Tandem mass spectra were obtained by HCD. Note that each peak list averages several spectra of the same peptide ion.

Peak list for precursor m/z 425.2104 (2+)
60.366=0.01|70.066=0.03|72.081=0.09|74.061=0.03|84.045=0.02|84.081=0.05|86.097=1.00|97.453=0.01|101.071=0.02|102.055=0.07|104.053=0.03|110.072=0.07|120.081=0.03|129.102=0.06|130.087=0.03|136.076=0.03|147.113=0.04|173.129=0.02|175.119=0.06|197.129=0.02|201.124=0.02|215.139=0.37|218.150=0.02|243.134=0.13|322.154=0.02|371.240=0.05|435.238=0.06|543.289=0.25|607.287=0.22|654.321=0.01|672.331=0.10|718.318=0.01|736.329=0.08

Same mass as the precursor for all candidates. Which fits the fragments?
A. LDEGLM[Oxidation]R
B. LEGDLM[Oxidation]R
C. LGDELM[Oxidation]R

Answer: B
The b and y ions that match come to 4 for A, 6 for B and 4 for C.

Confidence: 0.99
Annotated peaks: immonium E-H2O (84.045); immonium L/I (86.097); immonium E (102.055); immonium M (104.053); y1 (175.119); a2 (215.139); b2 (243.134); y2 (322.154); y3-CH4SO (371.240); y3 (435.238); y5-CH4SO (543.289); y5 (607.287); y6-CH4SO (672.331); y6-H2O (718.318); y6 (736.329)